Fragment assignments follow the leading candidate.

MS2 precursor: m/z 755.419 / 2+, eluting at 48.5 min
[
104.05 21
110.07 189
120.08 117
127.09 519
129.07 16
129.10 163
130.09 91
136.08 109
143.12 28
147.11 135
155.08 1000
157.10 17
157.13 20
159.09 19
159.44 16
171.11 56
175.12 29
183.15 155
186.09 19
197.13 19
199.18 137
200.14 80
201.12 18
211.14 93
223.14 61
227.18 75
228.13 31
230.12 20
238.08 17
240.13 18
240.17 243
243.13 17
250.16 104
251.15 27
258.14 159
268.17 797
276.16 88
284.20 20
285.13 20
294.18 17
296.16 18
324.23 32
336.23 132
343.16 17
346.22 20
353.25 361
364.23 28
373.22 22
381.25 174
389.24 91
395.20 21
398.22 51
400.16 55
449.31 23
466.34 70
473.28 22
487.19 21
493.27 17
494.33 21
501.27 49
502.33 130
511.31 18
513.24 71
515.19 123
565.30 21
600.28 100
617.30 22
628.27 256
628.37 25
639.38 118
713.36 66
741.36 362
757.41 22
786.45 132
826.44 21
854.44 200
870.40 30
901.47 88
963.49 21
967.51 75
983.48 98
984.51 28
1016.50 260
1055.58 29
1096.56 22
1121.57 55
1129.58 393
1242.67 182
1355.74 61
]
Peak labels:
- 110.07: imm. H
- 120.08: imm. F
- 127.09: a2
- 129.10: y1-H2O
- 130.09: y1-NH3
- 147.11: y1
- 155.08: b2
- 183.15: internal PL-CO
- 199.18: internal LL-CO
- 211.14: internal PL
- 227.18: internal LL
- 240.17: a3
- 243.13: internal IE
- 250.16: b3-H2O
- 251.15: internal HL
- 258.14: y2-H2O
- 268.17: b3
- 276.16: y2
- 285.13: internal FH
- 324.23: internal PLL
- 353.25: a4
- 364.23: internal HLI
- 381.25: b4
- 389.24: y3
- 398.22: internal FHL
- 400.16: internal DFH
- 466.34: a5
- 493.27: internal HLIE
- 494.33: b5
- 502.33: y4
- 511.31: internal FHLI
- 513.24: internal DFHL
- 515.19: internal DDFH
- 565.30: y9(2+)
- 639.38: y5
- 786.45: y6
- 901.47: y7
- 1016.50: y8
- 1129.58: y9
- 1242.67: y10
Best candidate: GPLLLDDFHLIEK
Match probability: 99%
PTMs: none; Chemical formula: C71H112N16O20; Matched intensity: 73%; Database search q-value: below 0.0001; Measured neutral mass: 1508.823 Da

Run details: Digestion: trypsin. What were the spectra measured on? Q Exactive.